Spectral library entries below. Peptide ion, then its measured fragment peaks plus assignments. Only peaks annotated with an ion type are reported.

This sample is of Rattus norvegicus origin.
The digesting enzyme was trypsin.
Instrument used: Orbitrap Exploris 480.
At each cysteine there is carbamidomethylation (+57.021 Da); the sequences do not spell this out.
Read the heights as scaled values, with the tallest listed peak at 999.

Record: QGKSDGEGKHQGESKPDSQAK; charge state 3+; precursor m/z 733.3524
129.102 687 y1-H2O
147.113 108 y1
168.077 148 b2-H2O
186.123 77 internal GK
218.150 159 y2
296.172 87 b3-H2O
300.117 61 internal PDS
433.240 217 y4
498.230 96 b5-H2O
499.215 154 b5-NH3
512.748 69 b10(2+)
568.262 68 b11-NH3(2+)
645.319 305 y6
671.660 70 y19(3+)
727.350 396 parent-H2O(3+)
727.681 999 parent-NH3(3+)
768.363 76 b15-H2O(2+)
773.417 65 y7
860.453 68 y8
870.404 108 b9-NH3
1046.511 220 y10
1174.561 85 y11
1311.632 190 y12
1682.812 225 y16
1884.868 170 y18
P(correct): 99%